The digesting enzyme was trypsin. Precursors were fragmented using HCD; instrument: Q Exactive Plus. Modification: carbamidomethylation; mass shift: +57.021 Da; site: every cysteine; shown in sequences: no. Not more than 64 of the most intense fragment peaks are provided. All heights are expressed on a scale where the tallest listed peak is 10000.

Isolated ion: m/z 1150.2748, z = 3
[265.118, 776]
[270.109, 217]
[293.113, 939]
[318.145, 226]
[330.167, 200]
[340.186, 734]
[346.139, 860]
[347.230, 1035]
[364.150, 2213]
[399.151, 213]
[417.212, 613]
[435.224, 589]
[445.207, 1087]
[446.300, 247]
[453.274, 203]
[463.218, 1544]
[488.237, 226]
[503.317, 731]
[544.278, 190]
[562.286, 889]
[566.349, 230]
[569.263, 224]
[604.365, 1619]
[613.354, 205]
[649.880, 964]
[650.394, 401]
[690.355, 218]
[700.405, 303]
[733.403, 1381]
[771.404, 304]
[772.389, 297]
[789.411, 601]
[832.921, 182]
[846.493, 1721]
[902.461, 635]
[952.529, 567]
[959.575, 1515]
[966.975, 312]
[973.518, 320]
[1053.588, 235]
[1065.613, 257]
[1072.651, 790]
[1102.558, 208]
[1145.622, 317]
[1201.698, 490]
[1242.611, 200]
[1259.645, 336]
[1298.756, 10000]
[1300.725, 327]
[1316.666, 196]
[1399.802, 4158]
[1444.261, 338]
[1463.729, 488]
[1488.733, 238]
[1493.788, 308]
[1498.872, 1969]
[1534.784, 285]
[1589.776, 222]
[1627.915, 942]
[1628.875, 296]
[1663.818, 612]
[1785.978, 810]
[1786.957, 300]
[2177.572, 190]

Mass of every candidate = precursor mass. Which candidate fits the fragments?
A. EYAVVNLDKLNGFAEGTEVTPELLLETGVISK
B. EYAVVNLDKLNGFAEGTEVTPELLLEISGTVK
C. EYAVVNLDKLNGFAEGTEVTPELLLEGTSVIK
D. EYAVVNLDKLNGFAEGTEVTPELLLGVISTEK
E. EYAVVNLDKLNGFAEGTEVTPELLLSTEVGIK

A
Count the b and y ions that match: 29 for A, 27 for B, 27 for C, 25 for D and 25 for E.

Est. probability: 99%
Peaks accounted for: 1298.756 [y12], 1399.802 [y13], 364.150 [b3], 1498.872 [y14], 846.493 [y8], 604.365 [y6], 463.218 [b4], 959.575 [y9], 733.403 [y7], 445.207 [b4-H2O], 347.230 [y3], 649.880 [y12²⁺], 1627.915 [y15], 293.113 [b2], 562.286 [b5], 346.139 [b3-H2O], 1785.978 [y17], 1072.651 [y10], 265.118 [a2], 340.186 [internal PEL], 503.317 [y5], 902.461 [b17-H2O²⁺], 1663.818 [b15], 789.411 [b7], 435.224 [a4], 1201.698 [y11], 1463.729 [b13], 1444.261 [y27²⁺], 1259.645 [b11], 1145.622 [b10], 966.975 [b18-H2O²⁺], 1493.788 [y28²⁺], 771.404 [b7-H2O], 700.405 [y13²⁺], 772.389 [b7-NH3], 1534.784 [b14], 446.300 [y4], 566.349 [internal PELLL], 330.167 [internal TEV], 1316.666 [b12], 544.278 [b5-H2O]